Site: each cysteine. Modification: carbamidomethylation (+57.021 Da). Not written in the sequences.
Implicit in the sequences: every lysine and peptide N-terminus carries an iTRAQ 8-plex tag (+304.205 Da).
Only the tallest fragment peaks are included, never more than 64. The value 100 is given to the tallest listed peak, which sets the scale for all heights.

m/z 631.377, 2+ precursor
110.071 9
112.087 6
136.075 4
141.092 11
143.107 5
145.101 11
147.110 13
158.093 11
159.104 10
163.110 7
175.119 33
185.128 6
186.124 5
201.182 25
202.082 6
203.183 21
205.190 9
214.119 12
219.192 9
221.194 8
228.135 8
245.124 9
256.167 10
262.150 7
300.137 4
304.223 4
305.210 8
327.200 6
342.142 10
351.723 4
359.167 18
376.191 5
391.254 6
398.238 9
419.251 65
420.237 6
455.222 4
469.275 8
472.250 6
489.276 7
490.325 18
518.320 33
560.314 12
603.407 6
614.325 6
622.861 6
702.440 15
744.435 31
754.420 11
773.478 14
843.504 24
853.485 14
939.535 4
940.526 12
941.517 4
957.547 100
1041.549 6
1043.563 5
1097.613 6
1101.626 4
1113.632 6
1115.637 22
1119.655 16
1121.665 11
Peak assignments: 112.087: immonium R-17; 158.093: y1-17; 175.119: y1; 185.128: int. IA; 202.082: int. NS; 228.135: int. LN; 245.124: y2-17; 256.167: int. IAA; 262.150: y2; 305.210: intact tag; 359.167: y3-17; 376.191: y3; 391.254: a1; 419.251: b1; 472.250: y4-17; 489.276: y4; 490.325: a2; 518.320: b2; 560.314: y5; 603.407: a3; 614.325: y6-17; 622.861: p-17(2+); 702.440: b4; 744.435: y7; 773.478: b5; 843.504: y8
Assignment: NVIAALNSR
Estimated confidence: near certain
Modified residues: only the fixed ones | Formula: C47[13C]7H96N17[15N]O16 | Theoretical neutral mass: 1260.7457 Da | Order not shown by the fragments: I3-A4

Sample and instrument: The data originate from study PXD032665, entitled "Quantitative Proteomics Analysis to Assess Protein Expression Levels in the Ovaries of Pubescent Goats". The sample material stems from Capra hircus. Sample details: strain: Anhui white goat; material: ovary; itraq mix: prepubertal and pubertal ovaries. Protease for the digest: trypsin. Source instrument: Q Exactive HF.